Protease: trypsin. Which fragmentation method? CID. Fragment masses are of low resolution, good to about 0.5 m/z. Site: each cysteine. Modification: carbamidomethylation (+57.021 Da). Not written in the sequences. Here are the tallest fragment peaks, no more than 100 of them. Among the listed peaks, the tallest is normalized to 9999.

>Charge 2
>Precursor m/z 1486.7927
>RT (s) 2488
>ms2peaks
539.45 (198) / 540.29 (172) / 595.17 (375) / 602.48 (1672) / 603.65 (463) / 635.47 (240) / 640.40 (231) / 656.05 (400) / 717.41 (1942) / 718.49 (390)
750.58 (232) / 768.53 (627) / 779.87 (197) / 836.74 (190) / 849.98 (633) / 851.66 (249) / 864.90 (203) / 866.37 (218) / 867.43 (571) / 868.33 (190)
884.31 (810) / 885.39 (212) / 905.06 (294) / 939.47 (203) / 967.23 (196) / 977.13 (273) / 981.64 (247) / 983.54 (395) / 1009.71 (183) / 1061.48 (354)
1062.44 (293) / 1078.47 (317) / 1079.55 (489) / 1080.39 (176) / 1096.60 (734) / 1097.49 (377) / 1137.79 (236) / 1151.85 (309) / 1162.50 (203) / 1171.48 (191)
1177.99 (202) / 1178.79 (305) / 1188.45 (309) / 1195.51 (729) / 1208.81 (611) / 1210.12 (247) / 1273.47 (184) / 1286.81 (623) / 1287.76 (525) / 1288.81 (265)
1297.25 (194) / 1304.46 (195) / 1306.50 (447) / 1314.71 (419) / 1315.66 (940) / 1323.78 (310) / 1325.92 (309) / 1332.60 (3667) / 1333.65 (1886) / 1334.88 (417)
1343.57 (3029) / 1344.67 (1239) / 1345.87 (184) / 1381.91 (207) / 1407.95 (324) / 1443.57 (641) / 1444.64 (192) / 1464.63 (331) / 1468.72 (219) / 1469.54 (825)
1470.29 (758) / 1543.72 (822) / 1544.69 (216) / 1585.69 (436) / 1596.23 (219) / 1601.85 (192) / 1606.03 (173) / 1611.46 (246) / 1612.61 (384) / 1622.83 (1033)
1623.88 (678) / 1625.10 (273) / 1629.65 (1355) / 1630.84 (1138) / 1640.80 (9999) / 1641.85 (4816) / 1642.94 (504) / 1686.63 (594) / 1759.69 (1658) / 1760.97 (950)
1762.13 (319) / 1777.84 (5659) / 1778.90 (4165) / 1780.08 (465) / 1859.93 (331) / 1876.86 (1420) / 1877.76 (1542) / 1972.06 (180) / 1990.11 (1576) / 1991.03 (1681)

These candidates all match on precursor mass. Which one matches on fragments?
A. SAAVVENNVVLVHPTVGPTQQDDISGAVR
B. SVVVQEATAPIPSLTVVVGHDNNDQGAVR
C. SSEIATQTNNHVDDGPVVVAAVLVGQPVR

A: SAAVVENNVVLVHPTVGPTQQDDISGAVR.

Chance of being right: 90%
Peak assignments:
- 1640.80: y16
- 1777.84: y17
- 1641.85: y16 isotope
- 1778.90: y17 isotope
- 1332.60: b13
- 1343.57: y13
- 717.41: y7
- 1333.65: b13 isotope
- 1991.03: y19 isotope
- 602.48: y6
- 1759.69: y17-H2O
- 1990.11: y19
- 1877.76: y18 isotope
- 1876.86: y18
- 1629.65: b16
- 1344.67: y13 isotope
- 1630.84: b16 isotope
- 1622.83: y16-H2O
- 1760.97: y17-NH3
- 1315.66: b13-NH3
- 1543.72: y15
- 884.31: b9
- 1096.60: b11
- 1195.51: b12
- 1208.81: y23 2+
- 867.43: b9-NH3
- 1079.55: b11-NH3
- 603.65: y6 isotope
- 1314.71: b13-H2O
- 983.54: b10
- 718.49: y7 isotope
- 1097.49: b11 isotope
- 1859.93: y18-NH3
- 1762.13: y17-NH3 isotope
- 1078.47: b11-H2O
- 1178.79: b12-NH3
- 866.37: b9-H2O
- 1544.69: y15 isotope
- 885.39: b9 isotope
- 868.33: b9-NH3 isotope
- 1080.39: b11-NH3 isotope